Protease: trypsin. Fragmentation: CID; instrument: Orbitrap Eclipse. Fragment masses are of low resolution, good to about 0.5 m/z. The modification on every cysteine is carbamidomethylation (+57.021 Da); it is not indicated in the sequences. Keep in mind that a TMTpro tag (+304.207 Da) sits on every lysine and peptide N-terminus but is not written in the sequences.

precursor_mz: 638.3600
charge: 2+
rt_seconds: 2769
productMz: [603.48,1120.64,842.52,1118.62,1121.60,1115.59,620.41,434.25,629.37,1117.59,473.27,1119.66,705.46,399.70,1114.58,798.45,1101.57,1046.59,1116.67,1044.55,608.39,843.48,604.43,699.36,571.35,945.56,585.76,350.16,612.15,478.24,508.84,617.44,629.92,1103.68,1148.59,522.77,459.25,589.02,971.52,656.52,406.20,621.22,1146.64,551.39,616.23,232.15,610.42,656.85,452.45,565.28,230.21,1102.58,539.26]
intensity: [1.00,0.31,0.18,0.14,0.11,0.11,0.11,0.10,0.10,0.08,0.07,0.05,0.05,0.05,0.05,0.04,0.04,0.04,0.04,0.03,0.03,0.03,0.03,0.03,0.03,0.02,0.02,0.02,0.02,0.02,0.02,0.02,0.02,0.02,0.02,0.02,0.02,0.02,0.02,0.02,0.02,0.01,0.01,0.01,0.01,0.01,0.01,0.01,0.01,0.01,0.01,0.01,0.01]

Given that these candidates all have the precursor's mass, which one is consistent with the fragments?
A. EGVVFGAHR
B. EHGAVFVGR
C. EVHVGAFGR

Candidate B. Matches (b and y ions) = 4 for A, 16 for B and 7 for C.

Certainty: 99%
Assignments: 232.15 -> y(2); 350.16 -> b(4)^2; 399.70 -> b(5)^2; 434.25 -> b(1); 473.27 -> b(6)^2; 478.24 -> y(4); 571.35 -> b(2); 629.37 -> prec-H2O^2; 699.36 -> b(4); 705.46 -> y(7); 798.45 -> b(5); 842.52 -> y(8); 843.48 -> y(8) iso1; 945.56 -> b(6); 1044.55 -> b(7); 1101.57 -> b(8); 1102.58 -> b(8) iso1